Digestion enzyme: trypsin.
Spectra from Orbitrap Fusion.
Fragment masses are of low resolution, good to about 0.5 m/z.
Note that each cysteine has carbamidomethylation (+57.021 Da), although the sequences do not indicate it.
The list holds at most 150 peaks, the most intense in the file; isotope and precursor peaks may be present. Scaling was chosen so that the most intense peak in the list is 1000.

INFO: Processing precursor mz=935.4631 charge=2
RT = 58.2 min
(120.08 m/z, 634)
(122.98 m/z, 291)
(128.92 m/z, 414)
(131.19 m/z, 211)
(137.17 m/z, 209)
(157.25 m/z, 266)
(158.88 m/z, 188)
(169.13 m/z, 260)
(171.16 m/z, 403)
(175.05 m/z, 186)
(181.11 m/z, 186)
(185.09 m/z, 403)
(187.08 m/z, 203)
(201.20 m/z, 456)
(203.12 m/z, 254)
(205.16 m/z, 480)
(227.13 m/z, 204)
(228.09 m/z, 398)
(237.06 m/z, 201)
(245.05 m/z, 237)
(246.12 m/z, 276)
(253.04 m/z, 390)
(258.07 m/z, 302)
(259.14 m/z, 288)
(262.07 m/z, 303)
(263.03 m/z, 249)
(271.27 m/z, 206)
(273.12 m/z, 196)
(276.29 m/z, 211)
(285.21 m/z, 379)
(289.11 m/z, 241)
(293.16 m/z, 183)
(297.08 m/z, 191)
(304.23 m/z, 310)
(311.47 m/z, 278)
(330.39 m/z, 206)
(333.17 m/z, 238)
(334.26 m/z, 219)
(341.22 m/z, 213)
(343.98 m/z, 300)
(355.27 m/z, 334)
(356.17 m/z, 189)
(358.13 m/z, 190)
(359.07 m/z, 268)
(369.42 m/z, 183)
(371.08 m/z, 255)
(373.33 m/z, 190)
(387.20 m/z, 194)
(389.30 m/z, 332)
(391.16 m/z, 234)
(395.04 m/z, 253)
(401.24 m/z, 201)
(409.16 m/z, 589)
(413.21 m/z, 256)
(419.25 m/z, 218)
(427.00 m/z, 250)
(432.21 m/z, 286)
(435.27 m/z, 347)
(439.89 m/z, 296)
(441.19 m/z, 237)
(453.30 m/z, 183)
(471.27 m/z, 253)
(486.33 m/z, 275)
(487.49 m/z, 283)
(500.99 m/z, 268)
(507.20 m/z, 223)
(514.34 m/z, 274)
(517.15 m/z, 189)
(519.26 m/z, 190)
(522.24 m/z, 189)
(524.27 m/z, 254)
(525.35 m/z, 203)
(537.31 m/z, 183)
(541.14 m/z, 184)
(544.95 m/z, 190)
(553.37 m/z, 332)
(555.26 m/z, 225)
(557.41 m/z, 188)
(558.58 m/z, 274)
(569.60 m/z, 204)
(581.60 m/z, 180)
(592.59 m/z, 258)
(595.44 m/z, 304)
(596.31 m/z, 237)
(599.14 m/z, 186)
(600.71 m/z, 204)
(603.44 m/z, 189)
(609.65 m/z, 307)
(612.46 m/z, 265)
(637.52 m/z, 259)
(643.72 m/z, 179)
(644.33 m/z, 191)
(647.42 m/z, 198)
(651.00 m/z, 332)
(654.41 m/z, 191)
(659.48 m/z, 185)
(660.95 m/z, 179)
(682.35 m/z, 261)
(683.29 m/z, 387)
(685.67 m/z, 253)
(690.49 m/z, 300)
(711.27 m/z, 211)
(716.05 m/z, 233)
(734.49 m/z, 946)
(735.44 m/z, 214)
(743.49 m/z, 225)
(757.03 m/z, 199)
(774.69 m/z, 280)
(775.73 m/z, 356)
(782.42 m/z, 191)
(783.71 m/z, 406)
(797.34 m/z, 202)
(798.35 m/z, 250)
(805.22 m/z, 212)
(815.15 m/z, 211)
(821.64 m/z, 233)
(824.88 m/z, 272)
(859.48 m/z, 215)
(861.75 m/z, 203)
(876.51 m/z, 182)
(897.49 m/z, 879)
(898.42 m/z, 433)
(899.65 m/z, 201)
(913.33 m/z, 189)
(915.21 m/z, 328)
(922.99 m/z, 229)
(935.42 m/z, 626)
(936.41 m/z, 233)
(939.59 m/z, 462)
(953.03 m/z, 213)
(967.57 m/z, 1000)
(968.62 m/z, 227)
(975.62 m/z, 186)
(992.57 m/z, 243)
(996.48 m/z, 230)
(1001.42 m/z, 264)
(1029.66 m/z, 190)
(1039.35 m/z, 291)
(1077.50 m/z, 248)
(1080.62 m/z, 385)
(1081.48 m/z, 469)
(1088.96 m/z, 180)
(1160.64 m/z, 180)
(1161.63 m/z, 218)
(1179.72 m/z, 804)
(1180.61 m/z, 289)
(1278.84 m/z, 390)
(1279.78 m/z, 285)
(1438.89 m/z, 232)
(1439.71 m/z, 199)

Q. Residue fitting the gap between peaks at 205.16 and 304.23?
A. A difference of 99.07 is observed; it matches valine (V), residue mass 99.07.

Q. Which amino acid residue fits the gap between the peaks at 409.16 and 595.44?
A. The spacing comes out at 186.28. That corresponds to tryptophan (W), residue mass 186.08.

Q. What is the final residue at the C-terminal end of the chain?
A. The residue is lysine (K).

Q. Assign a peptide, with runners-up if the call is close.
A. FGVQCVVIGIDSWFDK
Estimated probability: 99%
Lower-ranked matches: none

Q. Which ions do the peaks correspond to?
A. 967.57 -> y8, 1179.72 -> y10, 409.16 -> y3, 205.16 -> b2, 1278.84 -> y11, 1080.62 -> y9, 304.23 -> b3, 595.44 -> y4, 1180.61 -> y10+i, 432.21 -> b4, 1279.78 -> y11+i, 682.35 -> y5, 1438.89 -> y12, 968.62 -> y8+i, 276.29 -> a3, 187.08 -> b2-H2O, 797.34 -> y6, 1439.71 -> y12+i